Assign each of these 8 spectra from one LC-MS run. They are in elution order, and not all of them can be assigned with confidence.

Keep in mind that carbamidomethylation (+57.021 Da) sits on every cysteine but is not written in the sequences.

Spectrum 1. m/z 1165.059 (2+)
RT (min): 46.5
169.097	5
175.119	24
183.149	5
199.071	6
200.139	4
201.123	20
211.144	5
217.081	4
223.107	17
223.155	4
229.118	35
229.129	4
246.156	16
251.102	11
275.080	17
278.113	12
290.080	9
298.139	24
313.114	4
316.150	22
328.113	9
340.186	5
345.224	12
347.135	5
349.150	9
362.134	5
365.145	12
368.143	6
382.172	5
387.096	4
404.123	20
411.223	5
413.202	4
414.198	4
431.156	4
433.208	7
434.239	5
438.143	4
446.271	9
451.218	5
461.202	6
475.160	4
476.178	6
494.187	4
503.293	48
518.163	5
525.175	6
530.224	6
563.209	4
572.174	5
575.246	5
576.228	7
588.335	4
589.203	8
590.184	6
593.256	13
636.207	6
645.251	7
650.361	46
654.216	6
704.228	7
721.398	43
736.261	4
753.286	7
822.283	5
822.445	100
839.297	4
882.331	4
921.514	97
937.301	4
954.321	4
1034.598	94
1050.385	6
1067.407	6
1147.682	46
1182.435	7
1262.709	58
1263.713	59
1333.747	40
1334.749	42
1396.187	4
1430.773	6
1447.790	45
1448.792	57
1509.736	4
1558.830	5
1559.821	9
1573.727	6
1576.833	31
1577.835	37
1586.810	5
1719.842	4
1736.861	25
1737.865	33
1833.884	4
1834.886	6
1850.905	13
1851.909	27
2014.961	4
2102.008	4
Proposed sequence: VESYNCENADIIVTAFGTVAR
Estimated probability: 99%
Molecular formula: C100H157N27O35S | Backbone bonds with an ion: 19 of 20 | Precursor neutral mass: 2328.103 Da
Assignments: 822.45 = y8; 921.51 = y9; 1034.60 = y10; 1263.71 = y12 isotope; 1262.71 = y12; 1448.79 = y14 isotope; 503.29 = y5; 1147.68 = y11; 650.36 = y6; 1447.79 = y14; 721.40 = y7; 1334.75 = y13 isotope; 1333.75 = y13; 1577.84 = y15 isotope; 229.12 = b2; 1737.87 = y16 isotope; 1576.83 = y15; 1851.91 = y17 isotope; 1736.86 = y16; 298.14 = b3-H2O; 175.12 = y1; 316.15 = b3; 201.12 = a2; 404.12 = internal-NCE; 275.08 = internal-NC; 223.11 = internal-SY-CO; 246.16 = y2; 1850.91 = y17; 593.26 = b5; 365.15 = internal-SYN; 278.11 = internal-YN; 345.22 = y3; 251.10 = internal-SY; 446.27 = y4; 290.08 = internal-CE; 1559.82 = y15-H2O isotope; 753.29 = b6; 1182.44 = b10; 576.23 = b5-NH3; 199.07 = internal-ES-H2O; 1430.77 = y14-NH3; 1834.89 = y17-NH3 isotope; 1050.39 = b9-NH3; 1067.41 = b9; 525.18 = internal-SYNC; 461.20 = b4-H2O; 575.25 = b5-H2O; 347.14 = internal-SYN-H2O; 1558.83 = y15-H2O; 518.16 = internal-NCEN; 494.19 = internal-ESYN; 1833.88 = y17-NH3; 475.16 = internal-CENA; 438.14 = internal-YNC; 1719.84 = y16-NH3; 414.20 = internal-NADI; 229.13 = y2-NH3; 736.26 = b6-NH3; 882.33 = b7; 217.08 = internal-ES

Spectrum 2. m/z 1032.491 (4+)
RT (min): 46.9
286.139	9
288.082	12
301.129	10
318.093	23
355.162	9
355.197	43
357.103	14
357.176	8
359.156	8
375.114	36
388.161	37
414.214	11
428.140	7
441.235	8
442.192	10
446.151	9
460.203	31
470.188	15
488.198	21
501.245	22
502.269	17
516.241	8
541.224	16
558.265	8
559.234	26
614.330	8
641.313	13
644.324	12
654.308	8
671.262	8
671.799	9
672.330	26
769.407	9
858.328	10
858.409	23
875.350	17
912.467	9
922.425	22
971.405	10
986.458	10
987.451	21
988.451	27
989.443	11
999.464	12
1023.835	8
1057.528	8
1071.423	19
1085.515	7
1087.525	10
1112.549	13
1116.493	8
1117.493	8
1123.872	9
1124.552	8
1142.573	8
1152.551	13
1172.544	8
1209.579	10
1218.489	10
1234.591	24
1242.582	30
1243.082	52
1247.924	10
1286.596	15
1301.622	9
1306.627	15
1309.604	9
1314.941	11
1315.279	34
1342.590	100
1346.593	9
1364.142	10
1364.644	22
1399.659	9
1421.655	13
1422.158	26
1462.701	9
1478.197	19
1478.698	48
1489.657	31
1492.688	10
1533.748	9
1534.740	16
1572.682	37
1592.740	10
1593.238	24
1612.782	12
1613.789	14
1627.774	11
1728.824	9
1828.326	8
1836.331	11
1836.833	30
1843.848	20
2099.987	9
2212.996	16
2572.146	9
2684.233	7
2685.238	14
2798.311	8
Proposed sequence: AISDDGISNWIIDDKPTLEAEPEKFPEEEWGVEDPR
Estimated probability: 99%
Molecular formula: C183H272N44O65 | Backbone bonds with an ion: 17 of 35 | Precursor neutral mass: 4125.935 Da
Assignments: 1342.59 = y11; 1243.08 = y21++ isotope; 1478.70 = y25++ isotope; 355.20 = internal-PEK; 388.16 = internal-SNW; 375.11 = internal-SDDG; 1315.28 = y34+++ isotope; 1489.66 = y12; 1242.58 = y21++; 1422.16 = y24++ isotope; 559.23 = b6; 318.09 = internal-SDD; 858.41 = y7; 1364.64 = y23++ isotope; 501.25 = internal-ISNW; 922.43 = y15++; 987.45 = y8; 1843.85 = y15; 1478.20 = y25++; 502.27 = internal-PEKF; 1534.74 = y26++; 541.22 = b6-H2O; 1306.63 = y22++; 1421.66 = y24++; 1152.55 = b30+++; 641.31 = internal-PTLEAE; 288.08 = internal-DDG; 1314.94 = y34+++; 414.21 = internal-NWI; 1627.77 = y27++; 986.46 = y34++++; 1364.14 = y23++; 286.14 = internal-DGI; 671.80 = y11++; 1117.49 = y9 isotope; 1116.49 = y9; 671.26 = internal-PEEEW; 654.31 = b7-H2O; 516.24 = y4; 441.24 = internal-PTLE; 359.16 = internal-DDK; 1085.52 = y27+++

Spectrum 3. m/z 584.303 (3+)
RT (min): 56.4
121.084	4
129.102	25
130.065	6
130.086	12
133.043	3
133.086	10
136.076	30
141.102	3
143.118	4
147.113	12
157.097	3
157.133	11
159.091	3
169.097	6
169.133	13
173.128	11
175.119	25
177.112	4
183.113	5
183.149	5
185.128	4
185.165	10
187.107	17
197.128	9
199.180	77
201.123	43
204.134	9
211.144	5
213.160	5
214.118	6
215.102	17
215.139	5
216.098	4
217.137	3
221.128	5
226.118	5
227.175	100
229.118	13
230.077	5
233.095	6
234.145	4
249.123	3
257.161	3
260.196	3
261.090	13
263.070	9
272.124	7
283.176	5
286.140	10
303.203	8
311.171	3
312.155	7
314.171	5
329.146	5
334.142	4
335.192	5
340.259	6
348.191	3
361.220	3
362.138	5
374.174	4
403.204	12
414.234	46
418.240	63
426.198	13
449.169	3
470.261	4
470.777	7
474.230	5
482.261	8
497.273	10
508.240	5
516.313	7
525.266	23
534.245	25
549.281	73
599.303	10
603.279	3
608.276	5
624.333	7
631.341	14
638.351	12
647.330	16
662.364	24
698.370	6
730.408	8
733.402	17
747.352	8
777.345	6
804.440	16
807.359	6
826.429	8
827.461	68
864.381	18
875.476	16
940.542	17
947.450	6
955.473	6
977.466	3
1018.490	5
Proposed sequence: AGSLSVM[Oxidation]DVAAAIMGSVR
Estimated probability: 65%
Other candidates: AGSLSVM[Oxidation]DVAAALMGSVR (confidence 25%)
These differ only by I and L, which have the same mass.
Precursor neutral mass: 1749.887 Da
Assignments (top candidate): 549.28 = y5; 418.24 = y4; 175.12 = y1; 662.36 = y6; 733.40 = y7; 804.44 = y8; 875.48 = y9; 497.27 = b6-H2O; 286.14 = internal-DVA; 777.35 = b8; 947.45 = b10; 214.12 = internal-AAA; 1018.49 = b11; 362.14 = internal-VM[Oxidation]D; 334.14 = internal-SVM[Oxidation]; 216.10 = b3; 361.22 = y3; 257.16 = y2-NH3; 311.17 = b4-H2O; 449.17 = internal-SVM[Oxidation]D
Probable second peptide in the scan: LLLPVDNVVGK/2 at m/z 583.86, with 147.11 = y1; 204.13 = y2; 227.18 = b2; 303.20 = y3; 340.26 = b3; 516.31 = y5; 631.34 = y6; 730.41 = y7; 827.46 = y8; 940.54 = y9

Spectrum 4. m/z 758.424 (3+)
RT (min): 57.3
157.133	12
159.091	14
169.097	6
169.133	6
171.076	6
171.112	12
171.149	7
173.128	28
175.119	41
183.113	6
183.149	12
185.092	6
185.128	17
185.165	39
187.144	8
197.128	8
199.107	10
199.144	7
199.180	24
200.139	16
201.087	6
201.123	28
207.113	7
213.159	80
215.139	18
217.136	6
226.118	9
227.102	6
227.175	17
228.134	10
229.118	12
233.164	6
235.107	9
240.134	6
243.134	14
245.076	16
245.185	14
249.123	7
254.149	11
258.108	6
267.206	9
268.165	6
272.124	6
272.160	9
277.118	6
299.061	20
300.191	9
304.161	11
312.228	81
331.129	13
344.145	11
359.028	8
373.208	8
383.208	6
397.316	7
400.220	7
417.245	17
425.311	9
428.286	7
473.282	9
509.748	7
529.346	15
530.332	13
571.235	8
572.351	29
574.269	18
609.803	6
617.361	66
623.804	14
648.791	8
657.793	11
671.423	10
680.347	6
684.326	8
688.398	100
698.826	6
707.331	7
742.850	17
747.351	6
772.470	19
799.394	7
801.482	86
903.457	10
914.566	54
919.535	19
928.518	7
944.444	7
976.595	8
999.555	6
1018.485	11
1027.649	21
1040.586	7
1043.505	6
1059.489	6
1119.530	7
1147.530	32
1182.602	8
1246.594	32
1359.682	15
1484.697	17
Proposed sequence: AKELNM[Oxidation]TVDEVIILASIIER
Estimated probability: 90%
Molecular formula: C99H173N25O33S | Backbone bonds with an ion: 13 of 19 | Precursor neutral mass: 2272.250 Da
Assignments: 688.40 = y6; 801.48 = y7; 617.36 = y5; 914.57 = y8; 175.12 = y1; 1147.53 = b10; 1246.59 = b11; 1027.65 = y9; 574.27 = b10++; 417.25 = y3; 200.14 = b2; 1359.68 = b12; 623.80 = b11++; 530.33 = y4; 344.15 = internal-VDE; 254.15 = internal-LAS-H2O; 1018.49 = b9; 304.16 = y2; 903.46 = b8; 272.16 = internal-LAS; 1182.60 = b11-CH4SO; 400.22 = y3-NH3; 509.75 = b9++; 1119.53 = a10; 680.35 = b12++; 183.11 = b2-NH3

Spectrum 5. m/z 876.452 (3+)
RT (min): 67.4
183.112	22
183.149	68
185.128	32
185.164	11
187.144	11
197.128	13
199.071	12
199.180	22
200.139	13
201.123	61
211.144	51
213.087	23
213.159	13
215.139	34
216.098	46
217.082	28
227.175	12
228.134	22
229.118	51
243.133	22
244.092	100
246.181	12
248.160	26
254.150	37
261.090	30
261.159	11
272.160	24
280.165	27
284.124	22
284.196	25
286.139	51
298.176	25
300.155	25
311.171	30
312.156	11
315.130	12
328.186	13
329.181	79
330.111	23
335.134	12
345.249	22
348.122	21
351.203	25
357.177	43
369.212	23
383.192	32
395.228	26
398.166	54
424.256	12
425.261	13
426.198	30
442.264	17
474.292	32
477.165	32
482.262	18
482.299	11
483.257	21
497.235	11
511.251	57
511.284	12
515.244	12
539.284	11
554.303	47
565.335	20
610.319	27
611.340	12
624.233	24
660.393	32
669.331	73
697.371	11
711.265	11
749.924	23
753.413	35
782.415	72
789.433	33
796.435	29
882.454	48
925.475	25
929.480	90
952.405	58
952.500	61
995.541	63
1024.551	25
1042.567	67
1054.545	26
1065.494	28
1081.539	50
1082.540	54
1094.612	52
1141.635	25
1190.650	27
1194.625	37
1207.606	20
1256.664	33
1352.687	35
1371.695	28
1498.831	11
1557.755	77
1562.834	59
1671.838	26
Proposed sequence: DTMEFSQIIPISALEYESVEVVK
Estimated probability: 90%
Molecular formula: C118H187N25O40S | Backbone bonds with an ion: 16 of 22 | Precursor neutral mass: 2626.334 Da
Assignments: 329.18 = internal-SQI; 952.50 = y8; 1562.83 = y14; 952.41 = b8; 1082.54 = y9 isotope; 1081.54 = y9; 1194.63 = y10; 254.15 = internal-ISA-H2O; 1352.69 = y12; 789.43 = y7; 660.39 = y6; 477.17 = b4; 474.29 = y4; 311.17 = internal-SQI-H2O; 1065.49 = b9; 217.08 = b2; 280.17 = internal-PIS-H2O; 298.18 = internal-PIS; 272.16 = internal-ISA; 624.23 = b5; 330.11 = b3-H2O; 369.21 = internal-PISA; 345.25 = y3; 348.12 = b3; 442.26 = internal-SQII; 328.19 = internal-VEV; 611.34 = internal-PISALE; 246.18 = y2; 199.07 = b2-H2O; 711.27 = b6; 482.30 = internal-PISAL

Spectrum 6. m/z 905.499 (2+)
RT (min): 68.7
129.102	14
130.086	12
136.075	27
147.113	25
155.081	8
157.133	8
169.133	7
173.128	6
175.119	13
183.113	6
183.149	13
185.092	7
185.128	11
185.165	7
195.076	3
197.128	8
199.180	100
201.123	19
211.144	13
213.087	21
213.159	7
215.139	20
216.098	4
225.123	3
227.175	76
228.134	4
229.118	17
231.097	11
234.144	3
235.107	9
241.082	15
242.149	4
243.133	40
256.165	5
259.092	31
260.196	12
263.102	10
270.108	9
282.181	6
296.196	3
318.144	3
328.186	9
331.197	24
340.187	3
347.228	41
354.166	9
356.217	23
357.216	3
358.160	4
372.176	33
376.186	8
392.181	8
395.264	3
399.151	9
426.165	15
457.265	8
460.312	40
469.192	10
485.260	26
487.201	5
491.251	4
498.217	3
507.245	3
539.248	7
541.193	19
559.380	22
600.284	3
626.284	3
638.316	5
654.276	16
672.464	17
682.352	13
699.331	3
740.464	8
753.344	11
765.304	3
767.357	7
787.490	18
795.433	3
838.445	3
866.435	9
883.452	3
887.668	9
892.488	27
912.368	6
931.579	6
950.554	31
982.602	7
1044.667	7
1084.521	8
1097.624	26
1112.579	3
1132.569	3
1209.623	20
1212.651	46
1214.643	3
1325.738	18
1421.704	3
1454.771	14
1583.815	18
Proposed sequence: ILEELDFYDIVISLK
Estimated probability: 99%
Molecular formula: C86H136N16O26 | Backbone bonds with an ion: 13 of 14 | Precursor neutral mass: 1808.983 Da
Assignments: 199.18 = a2; 227.18 = b2; 1212.65 = y10; 347.23 = y3; 243.13 = internal-LE; 460.31 = y4; 372.18 = internal-LEE; 259.09 = internal-EE; 950.55 = y8; 136.08 = Imm-Y; 1097.62 = y9; 485.26 = b4; 147.11 = y1; 356.22 = b3; 559.38 = y5; 215.14 = internal-LE-CO; 541.19 = internal-DFYD; 201.12 = internal-IS; 787.49 = y7; 1583.82 = y13; 1325.74 = y11; 672.46 = y6; 229.12 = internal-LD; 426.17 = internal-DFY; 241.08 = internal-EE-H2O; 129.10 = y1-H2O; 1454.77 = y12; 260.20 = y2; 130.09 = y1-NH3; 231.10 = internal-EE-CO; 263.10 = internal-DF; 354.17 = internal-LEE-H2O; 235.11 = internal-DF-CO; 328.19 = internal-DIV; 392.18 = internal-YDI; 376.19 = internal-LDF; 457.27 = a4; 213.16 = internal-IV; 539.25 = internal-LDFY; 185.17 = internal-IV-CO; 183.11 = internal-IS-H2O; 173.13 = internal-IS-CO; 487.20 = internal-EELD; 358.16 = internal-ELD; 491.25 = internal-YDIV; 225.12 = internal-LE-H2O

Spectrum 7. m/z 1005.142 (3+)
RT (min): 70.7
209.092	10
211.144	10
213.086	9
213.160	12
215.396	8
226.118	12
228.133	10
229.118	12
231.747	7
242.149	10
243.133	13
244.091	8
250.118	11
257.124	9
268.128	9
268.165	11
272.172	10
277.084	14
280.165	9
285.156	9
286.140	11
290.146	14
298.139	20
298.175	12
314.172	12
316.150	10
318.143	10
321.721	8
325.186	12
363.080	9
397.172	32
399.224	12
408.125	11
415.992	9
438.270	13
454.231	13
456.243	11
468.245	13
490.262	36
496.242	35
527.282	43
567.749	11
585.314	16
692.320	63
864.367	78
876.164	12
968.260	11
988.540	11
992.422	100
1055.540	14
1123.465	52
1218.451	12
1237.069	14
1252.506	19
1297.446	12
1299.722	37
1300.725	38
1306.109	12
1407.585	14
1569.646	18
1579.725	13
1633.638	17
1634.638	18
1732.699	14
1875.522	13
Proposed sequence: GVIESVAQAEALLVYAM[Oxidation]EMGAGDSDSIDR
Estimated probability: 90%
Molecular formula: C126H205N33O48S2 | Backbone bonds with an ion: 12 of 28 | Precursor neutral mass: 3012.404 Da
Assignments: 992.42 = y10; 864.37 = y8; 692.32 = y6; 1123.47 = y11; 490.26 = y4; 298.14 = internal-ESV-H2O; 1252.51 = y12; 1634.64 = y15 isotope; 1569.65 = y15-CH4SO; 1633.64 = y15; 585.31 = b6; 1055.54 = b11; 290.15 = y2; 1732.70 = y16; 468.25 = b5-H2O; 314.17 = internal-EAL; 399.22 = b4; 408.13 = internal-M[Oxidation]EM; 316.15 = internal-ESV; 244.09 = internal-AGD

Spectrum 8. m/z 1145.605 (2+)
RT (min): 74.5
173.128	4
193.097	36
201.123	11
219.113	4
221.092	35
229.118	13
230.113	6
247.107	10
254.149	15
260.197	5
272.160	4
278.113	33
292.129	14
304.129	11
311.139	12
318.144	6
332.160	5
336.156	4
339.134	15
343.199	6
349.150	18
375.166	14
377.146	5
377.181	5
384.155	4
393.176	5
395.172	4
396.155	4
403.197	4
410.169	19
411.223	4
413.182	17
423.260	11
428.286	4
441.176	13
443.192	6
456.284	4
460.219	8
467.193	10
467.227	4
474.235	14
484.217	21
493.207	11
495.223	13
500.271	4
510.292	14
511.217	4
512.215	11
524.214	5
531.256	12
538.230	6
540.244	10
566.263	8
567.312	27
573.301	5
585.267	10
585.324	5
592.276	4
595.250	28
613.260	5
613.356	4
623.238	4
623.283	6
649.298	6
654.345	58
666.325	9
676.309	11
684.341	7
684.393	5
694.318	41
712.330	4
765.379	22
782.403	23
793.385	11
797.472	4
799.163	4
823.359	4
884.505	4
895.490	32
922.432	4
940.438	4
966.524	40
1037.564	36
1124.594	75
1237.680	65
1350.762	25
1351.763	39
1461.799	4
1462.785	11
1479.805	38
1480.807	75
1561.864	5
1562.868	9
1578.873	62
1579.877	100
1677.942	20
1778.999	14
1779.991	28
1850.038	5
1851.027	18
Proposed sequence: GYGYATVVEILSAALQSGSYLK
Estimated probability: 99%
Molecular formula: C105H164N24O33 | Backbone bonds with an ion: 19 of 21 | Precursor neutral mass: 2289.195 Da
Assignments: 1579.88 = y15 isotope; 1124.59 = y11; 1237.68 = y12; 1578.87 = y15; 654.35 = y6; 694.32 = b7-H2O; 966.52 = y9; 1351.76 = y13 isotope; 1479.81 = y14; 193.10 = a2; 1037.56 = y10; 221.09 = b2; 278.11 = b3; 895.49 = y8; 1779.99 = y17 isotope; 595.25 = b6-H2O; 567.31 = y5; 1350.76 = y13; 782.40 = y7; 765.38 = y7-NH3; 484.22 = a5; 1677.94 = y16; 413.18 = a4; 254.15 = internal-ATV-H2O; 1779.00 = y17; 510.29 = y4; 292.13 = internal-GYA; 229.12 = internal-VE; 441.18 = b4; 793.39 = b8-H2O; 423.26 = y3; 201.12 = internal-TV; 512.22 = b5; 1462.79 = y14-NH3; 585.27 = a6; 318.14 = internal-YAT-H2O; 343.20 = internal-LSAA; 230.11 = internal-SAA; 1850.04 = y18; 260.20 = y2; 393.18 = internal-GYAT; 613.26 = b6; 384.16 = internal-YGY; 272.16 = internal-ATV; 712.33 = b7; 940.44 = b9; 922.43 = b9-H2O; 336.16 = internal-YAT; 1461.80 = y14-H2O; 173.13 = internal-TV-CO

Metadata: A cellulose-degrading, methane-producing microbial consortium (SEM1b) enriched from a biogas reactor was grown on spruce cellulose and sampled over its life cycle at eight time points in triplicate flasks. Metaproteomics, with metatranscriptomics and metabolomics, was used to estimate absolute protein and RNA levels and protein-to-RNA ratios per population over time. Sample conditions: organism: SEM1b microbial consortium (Ruminiclostridium thermocellum, Coprothermobacter proteolyticus, Methanothermobacter thermautotrophicus and others); material: cells from culture; medium: spruce cellulose medium; time: 13 h. Digest: trypsin. Tandem mass spectra were obtained on Q Exactive by means of HCD fragmentation.